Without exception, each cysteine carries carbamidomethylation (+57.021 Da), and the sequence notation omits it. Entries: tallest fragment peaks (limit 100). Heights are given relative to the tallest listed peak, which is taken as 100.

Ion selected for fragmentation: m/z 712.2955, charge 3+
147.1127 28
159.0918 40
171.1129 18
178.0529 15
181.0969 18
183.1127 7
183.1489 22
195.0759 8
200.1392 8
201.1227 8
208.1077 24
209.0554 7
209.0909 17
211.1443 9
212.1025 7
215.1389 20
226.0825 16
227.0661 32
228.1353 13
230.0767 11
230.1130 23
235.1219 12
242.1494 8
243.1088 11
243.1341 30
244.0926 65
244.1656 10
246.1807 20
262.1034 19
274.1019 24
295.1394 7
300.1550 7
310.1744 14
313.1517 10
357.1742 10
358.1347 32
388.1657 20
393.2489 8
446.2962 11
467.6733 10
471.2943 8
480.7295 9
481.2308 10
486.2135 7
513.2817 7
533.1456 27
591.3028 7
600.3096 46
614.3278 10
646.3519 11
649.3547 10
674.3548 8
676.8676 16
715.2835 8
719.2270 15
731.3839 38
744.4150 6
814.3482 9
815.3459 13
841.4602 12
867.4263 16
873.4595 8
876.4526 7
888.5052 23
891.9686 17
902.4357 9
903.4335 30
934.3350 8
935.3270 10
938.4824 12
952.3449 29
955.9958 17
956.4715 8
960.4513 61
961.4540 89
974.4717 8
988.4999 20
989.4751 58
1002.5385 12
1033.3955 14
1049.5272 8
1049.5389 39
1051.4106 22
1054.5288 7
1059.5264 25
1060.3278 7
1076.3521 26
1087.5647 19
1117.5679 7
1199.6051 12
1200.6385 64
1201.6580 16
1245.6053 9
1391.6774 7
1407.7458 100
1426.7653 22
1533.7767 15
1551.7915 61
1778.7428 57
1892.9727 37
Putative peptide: AGNDPCCDWVGGDGSGHFVK - 99%
Precursor error: +0.7 ppm; Explained intensity: 19%; Bond coverage: 11 of 19; Precursor neutral mass: 2133.865 Da
Fragment matches: 960.4513 y10 | 159.0918 imm(W) | 731.3839 y7 | 358.1347 b4 | 903.4335 y9 | 147.1127 y1 | 1076.3521 b9 | 1059.5264 y11 | 246.1807 y2 | 226.0825 b3-NH3 | 243.1088 b3 | 481.2308 y10(2+) isotope | 1245.6053 y12 | 480.7295 y10(2+) | 674.3548 y6 | 393.2489 y3 | 513.2817 y4-NH3

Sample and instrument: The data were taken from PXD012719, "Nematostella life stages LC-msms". Species of origin: Nematostella vectensis. Proteins were proteolysed with trypsin. Mass spectrometer used: Q Exactive. Peaks come from MaxQuant's processed lists, in which most multiply charged fragments are given as 1+.